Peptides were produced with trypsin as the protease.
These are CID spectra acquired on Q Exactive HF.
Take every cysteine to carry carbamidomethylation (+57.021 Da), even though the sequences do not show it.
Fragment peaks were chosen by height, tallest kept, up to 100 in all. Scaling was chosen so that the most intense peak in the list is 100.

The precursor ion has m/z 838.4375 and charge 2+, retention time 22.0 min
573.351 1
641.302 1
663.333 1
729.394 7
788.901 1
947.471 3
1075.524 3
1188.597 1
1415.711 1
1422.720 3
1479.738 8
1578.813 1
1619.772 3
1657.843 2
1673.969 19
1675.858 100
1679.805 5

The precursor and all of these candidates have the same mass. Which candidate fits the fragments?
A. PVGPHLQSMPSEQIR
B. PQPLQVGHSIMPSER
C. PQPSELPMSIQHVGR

PVGPHLQSMPSEQIR (A).

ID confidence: almost certain
What each peak is: 1075.524 -> y9, 1188.597 -> y10, 663.333 -> y11^2, 1422.720 -> y12, 1479.738 -> y13, 1578.813 -> y14, 729.394 -> b7, 947.471 -> b9, 1675.858 -> prec